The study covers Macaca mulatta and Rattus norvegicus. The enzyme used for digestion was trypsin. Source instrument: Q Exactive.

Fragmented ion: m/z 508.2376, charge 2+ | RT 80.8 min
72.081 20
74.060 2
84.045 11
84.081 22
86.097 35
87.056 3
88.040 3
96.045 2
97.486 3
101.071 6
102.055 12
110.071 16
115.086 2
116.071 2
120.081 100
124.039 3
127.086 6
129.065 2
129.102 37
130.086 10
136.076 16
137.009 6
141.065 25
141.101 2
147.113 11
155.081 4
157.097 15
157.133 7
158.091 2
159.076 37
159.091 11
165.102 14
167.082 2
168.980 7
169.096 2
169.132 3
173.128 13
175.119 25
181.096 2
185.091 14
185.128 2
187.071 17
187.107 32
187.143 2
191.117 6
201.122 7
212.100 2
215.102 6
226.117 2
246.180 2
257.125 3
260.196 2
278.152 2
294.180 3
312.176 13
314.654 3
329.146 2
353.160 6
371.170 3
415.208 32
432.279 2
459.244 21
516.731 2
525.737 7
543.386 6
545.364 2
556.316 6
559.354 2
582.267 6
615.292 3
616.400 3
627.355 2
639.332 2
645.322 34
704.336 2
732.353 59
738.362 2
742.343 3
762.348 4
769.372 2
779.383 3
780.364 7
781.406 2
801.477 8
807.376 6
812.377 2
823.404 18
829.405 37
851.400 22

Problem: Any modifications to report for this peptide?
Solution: None to report.

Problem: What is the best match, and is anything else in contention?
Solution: GEPSWFHR
Reliability: highly likely, 90%

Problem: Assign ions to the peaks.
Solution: 175.119 (y1) | 312.176 (y2) | 459.244 (y3) | 645.322 (y4) | 732.353 (y5) | 829.405 (y6) | 415.208 (y6^2) | 187.071 (b2) | 158.091 (y1-NH3) | 314.654 (y4-NH3^2) | 812.377 (y6-NH3) | 159.076 (a2) | 157.097 (internal PS-CO) | 167.082 (internal PS-H2O) | 185.091 (internal PS) | 353.160 (internal PSW-H2O) | 371.170 (internal PSW) | 84.045 (immonium E-H2O) | 102.055 (immonium E) | 110.071 (immonium H) | 120.081 (immonium F) | 159.091 (immonium W)

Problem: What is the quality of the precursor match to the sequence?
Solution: Error in ppm: -6.4 (calculated m/z 508.2409).

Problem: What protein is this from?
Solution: Transgelin-3 (Tagln3, P37805, Rattus norvegicus), residues 146 to 153 (shared; other genes: 2).

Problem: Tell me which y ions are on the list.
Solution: y1, y2, y3, y4, y5 and y6.

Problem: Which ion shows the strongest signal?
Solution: The annotation at m/z 120.081 is immonium F, which stands for the immonium ion of phenylalanine.